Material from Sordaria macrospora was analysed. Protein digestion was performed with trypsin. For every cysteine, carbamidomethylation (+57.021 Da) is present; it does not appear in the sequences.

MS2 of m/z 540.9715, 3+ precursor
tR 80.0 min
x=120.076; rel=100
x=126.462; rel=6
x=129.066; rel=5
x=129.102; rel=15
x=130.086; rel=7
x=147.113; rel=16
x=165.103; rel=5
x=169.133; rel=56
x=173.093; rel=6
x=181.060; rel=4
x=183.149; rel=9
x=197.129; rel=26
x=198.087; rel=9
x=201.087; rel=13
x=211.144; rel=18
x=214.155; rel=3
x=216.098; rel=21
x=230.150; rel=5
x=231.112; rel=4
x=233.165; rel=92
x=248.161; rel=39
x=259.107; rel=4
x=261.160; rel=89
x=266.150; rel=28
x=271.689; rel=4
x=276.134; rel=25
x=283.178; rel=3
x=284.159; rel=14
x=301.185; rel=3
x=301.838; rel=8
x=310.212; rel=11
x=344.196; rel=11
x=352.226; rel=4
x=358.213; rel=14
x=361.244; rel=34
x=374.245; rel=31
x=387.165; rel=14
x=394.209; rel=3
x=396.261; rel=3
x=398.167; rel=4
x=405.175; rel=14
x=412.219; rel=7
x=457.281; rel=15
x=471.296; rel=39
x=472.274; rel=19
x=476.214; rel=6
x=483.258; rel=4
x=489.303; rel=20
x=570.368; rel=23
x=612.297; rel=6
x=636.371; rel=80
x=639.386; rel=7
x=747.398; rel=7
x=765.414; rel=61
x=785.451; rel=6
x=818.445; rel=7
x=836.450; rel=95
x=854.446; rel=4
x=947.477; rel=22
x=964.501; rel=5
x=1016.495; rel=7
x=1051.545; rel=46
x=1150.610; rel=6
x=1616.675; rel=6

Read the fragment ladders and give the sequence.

Precursor (3+) at m/z 540.9715: neutral mass 1619.893 Da.

Start at 19.018 (water plus a proton) and follow the y series from the C-terminus:
y1 147.113: +128.095 = K
y2 248.161: +101.048 = T
y3 361.244: +113.083 = L/I
y4 489.303: +128.059 = Q
y5 636.371: +147.068 = F
y6 765.414: +129.043 = E
y7 836.450: +71.036 = A
y8 964.501: +128.051 = Q
y9 1051.545: +87.044 = S
y10 1150.610: +99.065 = V
Subtracting the last y ion from MH+: 470.29 = an open gap

The b ladder begins at 1.007 (a proton) and is read from the N-terminus:
b2 261.160: +260.153 = a gap that could be F + L/I
b3 374.245: +113.085 = L/I
b4 471.296: +97.051 = P
b5 570.368: +99.072 = V
b7 785.451: +215.083 = a gap that could be N + T, or Q + S

These steps get as far as (260.153 Da)LPVSQAEFQLTK, leaving the gaps open. Each L may be isoleucine.

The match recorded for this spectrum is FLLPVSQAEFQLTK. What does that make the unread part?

FL accounts for the 260.153 gap (calc. 260.152).
The whole peptide comes to 1619.892 Da, against 1619.893 measured.

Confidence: confident
What each peak is: {"y1": 147.113, "y2": 248.161, "y3": 361.244, "y4": 489.303, "y5": 636.371, "y6": 765.414, "y7": 836.450, "y8": 964.501, "y9": 1051.545, "y10": 1150.610, "b2": 261.160, "b3": 374.245, "b4": 471.296, "b5": 570.368, "b7": 785.451, "y1-H2O": 129.102, "y1-NH3": 130.086, "y2-H2O": 230.150, "y4-NH3": 472.274, "y6-H2O": 747.398, "y7-H2O": 818.445, "y8-NH3": 947.477, "b6-H2O": 639.386, "a2": 233.165, "int. PV-CO": 169.133, "int. AE-CO": 173.093, "int. LP-CO": 183.149, "int. PV": 197.129, "int. SQ-H2O": 198.087, "int. AE": 201.087, "int. LP": 211.144, "int. SQ": 216.098, "int. PVS-H2O": 266.150, "int. FQ": 276.134, "int. PVS": 284.159, "int. LPV": 310.212, "int. EFQ-H2O": 387.165, "int. EFQ": 405.175, "int. PVSQ": 412.219, "int. QAEF": 476.214, "int. PVSQA": 483.258, "int. PVSQAE": 612.297}